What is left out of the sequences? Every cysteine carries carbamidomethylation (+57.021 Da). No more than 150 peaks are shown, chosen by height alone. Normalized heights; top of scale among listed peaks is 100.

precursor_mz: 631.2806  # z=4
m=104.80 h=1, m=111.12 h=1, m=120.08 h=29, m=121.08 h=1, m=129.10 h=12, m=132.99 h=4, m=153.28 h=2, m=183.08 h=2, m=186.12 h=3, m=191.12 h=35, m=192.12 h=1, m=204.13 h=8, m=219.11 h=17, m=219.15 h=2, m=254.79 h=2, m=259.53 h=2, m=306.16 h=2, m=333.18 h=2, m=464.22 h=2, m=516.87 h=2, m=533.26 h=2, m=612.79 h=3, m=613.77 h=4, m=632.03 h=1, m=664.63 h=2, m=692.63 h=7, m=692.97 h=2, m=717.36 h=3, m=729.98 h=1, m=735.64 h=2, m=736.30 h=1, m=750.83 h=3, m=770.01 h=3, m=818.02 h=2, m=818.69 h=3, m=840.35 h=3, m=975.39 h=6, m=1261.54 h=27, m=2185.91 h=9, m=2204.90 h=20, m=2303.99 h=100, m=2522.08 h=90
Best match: AFVEKCCKADDKETCFAEEGK
Match probability: 0.90
Alternatives: none close
Formula: C105H164N28O38S3
Precursor mass error: +0.4 ppm
Intensity explained: 85%
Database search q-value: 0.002
Measured neutral mass: 2521.093 Da
Order taken from the database: A1-F2, K5-T14, C15-F16, A17-E18, G20-K21
Peak identities:
y2	204.13
y3	333.18
y5	533.26
y7	840.35
y17^3	692.63
y18	2204.90
y18^3	735.64
y19	2303.99
b2	219.11
y1-18	129.10
y2-18	186.12
a2	191.12
precursor^2	1261.54
precursor	2522.08
immonium F	120.08
immonium F isotope	121.08
a2 isotope	192.12

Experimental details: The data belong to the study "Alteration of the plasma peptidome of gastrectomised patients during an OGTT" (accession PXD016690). Taxon: Homo sapiens. Plasma (50 µL) precipitated with 80% acetonitrile (with bovine insulin internal standard), supernatant dried under nitrogen, Oasis HLB PRiME SPE cleanup, reconstituted in 0.1% formic acid; LC-MS on Q Exactive Plus. The sample: material: blood plasma; extract: acetonitrile precipitation and HLB solid-phase extraction (peptides). The peptides were not produced by a protease digestion step.